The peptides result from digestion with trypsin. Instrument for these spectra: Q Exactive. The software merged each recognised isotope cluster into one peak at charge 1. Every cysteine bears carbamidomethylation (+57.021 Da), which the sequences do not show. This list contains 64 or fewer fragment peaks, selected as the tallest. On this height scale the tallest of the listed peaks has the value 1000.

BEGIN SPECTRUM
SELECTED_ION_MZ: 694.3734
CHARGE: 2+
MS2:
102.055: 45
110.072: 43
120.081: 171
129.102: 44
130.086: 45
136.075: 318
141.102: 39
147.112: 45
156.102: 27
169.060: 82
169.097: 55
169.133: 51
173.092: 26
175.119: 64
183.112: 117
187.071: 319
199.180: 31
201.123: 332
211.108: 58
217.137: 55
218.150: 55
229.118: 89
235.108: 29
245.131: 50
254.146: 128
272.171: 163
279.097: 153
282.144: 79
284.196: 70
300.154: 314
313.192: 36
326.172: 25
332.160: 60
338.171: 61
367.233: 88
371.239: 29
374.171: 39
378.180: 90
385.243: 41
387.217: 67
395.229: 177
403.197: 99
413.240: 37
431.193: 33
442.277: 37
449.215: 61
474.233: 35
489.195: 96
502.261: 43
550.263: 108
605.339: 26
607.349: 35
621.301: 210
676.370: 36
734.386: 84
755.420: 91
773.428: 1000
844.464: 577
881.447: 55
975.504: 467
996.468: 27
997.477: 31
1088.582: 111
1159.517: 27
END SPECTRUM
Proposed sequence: EGLLMAPAYAVPR (very strong, 99%)
Modified residues: none
Monoisotopic mass: 1386.7330 Da
Precursor error: -0.5 ppm
Share of listed intensity explained: 63%
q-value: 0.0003
Fragment ions: 102.055 -> a(1), 136.075 -> immonium Y, 141.102 -> internal AP-CO, 169.060 -> b(2)-H2O, 169.097 -> internal AP, 175.119 -> y(1), 187.071 -> b(2), 217.137 -> internal LM-CO, 235.108 -> internal AY, 245.131 -> internal LM, 272.171 -> y(2), 282.144 -> b(3)-H2O, 284.196 -> internal GLL, 300.154 -> b(3), 332.160 -> internal PAY, 371.239 -> y(3), 385.243 -> a(4), 387.217 -> y(7)^2, 395.229 -> b(4)-H2O, 403.197 -> internal APAY, 413.240 -> b(4), 442.277 -> y(4), 502.261 -> internal PAYAV, 605.339 -> y(5), 676.370 -> y(6), 773.428 -> y(7), 844.464 -> y(8), 975.504 -> y(9), 1088.582 -> y(10)